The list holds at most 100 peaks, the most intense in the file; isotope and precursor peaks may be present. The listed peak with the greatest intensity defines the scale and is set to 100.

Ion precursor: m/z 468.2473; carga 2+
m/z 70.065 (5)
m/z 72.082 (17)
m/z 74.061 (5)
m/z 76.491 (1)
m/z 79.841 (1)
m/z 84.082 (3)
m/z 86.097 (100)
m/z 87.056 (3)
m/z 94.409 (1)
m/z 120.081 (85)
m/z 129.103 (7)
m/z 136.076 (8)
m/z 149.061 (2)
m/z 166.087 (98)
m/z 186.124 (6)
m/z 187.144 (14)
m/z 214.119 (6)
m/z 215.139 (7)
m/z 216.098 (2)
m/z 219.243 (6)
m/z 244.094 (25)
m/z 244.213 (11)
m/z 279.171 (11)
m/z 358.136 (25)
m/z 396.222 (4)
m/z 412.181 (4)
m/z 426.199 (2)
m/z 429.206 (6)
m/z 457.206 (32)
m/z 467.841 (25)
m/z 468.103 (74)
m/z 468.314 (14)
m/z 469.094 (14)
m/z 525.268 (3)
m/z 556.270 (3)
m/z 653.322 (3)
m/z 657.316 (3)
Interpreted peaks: 166.087: y1 +F | 279.171: y2 +L | 244.094: b2 +NE | 358.136: b3 +N | 457.206: b4 +V | 556.270: b5 +V | 657.316: b6 +T | 87.056: a1 | 216.098: a2 | 186.124: internal NV-CO | 187.144: internal TL-CO | 214.119: internal NV | 215.139: internal TL | 72.082: immonium V | 74.061: immonium T | 86.097: immonium L/I | 120.081: immonium F
Sequences that fit:
#1 NENVVTLF - 99%
Molecular formula: C42H66N10O14; Error: +4.3 ppm; Species: Homo sapiens; Observed mass: 934.480 Da; Order not shown by the fragments: N1-E2

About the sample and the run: The material is from Homo sapiens. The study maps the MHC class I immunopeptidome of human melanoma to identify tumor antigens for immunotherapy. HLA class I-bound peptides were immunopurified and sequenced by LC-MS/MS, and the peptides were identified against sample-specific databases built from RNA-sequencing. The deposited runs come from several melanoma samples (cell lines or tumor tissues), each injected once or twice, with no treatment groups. Conditions of this sample: extract: MHC class I immunoprecipitated peptides. No protease was added before measurement. Source instrument: orbitrap.